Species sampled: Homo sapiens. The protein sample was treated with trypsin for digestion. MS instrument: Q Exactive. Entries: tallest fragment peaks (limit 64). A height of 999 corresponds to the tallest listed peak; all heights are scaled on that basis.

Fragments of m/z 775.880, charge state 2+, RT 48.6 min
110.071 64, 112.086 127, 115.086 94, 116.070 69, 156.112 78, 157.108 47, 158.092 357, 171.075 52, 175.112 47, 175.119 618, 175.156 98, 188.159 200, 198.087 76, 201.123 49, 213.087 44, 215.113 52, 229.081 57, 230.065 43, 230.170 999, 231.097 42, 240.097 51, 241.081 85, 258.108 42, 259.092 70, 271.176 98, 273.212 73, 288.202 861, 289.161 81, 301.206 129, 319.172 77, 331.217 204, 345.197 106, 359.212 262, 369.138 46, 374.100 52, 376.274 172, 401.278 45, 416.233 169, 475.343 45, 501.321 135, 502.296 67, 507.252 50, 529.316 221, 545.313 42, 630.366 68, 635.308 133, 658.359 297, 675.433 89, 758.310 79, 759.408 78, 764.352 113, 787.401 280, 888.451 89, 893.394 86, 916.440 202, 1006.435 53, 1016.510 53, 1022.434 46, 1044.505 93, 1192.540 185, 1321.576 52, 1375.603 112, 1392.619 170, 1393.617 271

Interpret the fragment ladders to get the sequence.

Neutral mass 1549.745 Da (precursor m/z 775.880, 2+).

For the y series, read from the C-terminus and start from water plus a proton (19.018):
y1 175.119: +156.101 = R
y3 319.172: +144.053 = a gap, perhaps G + S
y5 507.252: +188.080 = a gap, perhaps G + M, or S + T
y6 635.308: +128.056 = Q
y7 764.352: +129.044 = E
y8 893.394: +129.042 = E
y9 1022.434: +129.040 = E
y11 1192.540: +170.106 = a gap, perhaps A + V, or G + L/I
Gap from the last y ion to MH+: 358.21 = E with the terminal +229.16

The b series is read from the N-terminus and starts from a proton (1.007):
b1 359.212: +358.205 = E with the terminal +229.16
b2 416.233: +57.021 = G
b3 529.316: +113.083 = L/I
b4 658.359: +129.043 = E
b5 787.401: +129.042 = E
b6 916.440: +129.039 = E
b7 1044.505: +128.065 = Q

Reading, N- to C-terminus: [TMT6plex]-EGLEEEQ<188.080><144.053>R (unresolved stretches are given as masses). Each L may be isoleucine.

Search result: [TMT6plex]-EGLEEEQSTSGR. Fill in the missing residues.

188.080 = ST (calculated 188.080)
144.053 = SG (calculated 144.053)
The peptide's calculated mass is 1549.742 Da.

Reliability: secure, 99%
What each peak is: 112.086 = immonium R-NH3; 157.108 = y1-H2O; 158.092 = y1-NH3; 175.119 = y1; 215.113 = y2-NH3; 230.170 = whole tag; 231.097 = internal EE-CO; 240.097 = internal EQ-H2O; 241.081 = internal EE-H2O; 258.108 = internal EQ; 259.092 = internal EE; 319.172 = y3; 331.217 = a1; 359.212 = b1; 416.233 = b2; 501.321 = a3; 507.252 = y5; 529.316 = b3; 630.366 = a4; 635.308 = y6; 658.359 = b4; 759.408 = a5; 764.352 = y7; 787.401 = b5; 888.451 = a6; 893.394 = y8; 916.440 = b6; 1016.510 = a7; 1022.434 = y9; 1044.505 = b7; 1192.540 = y11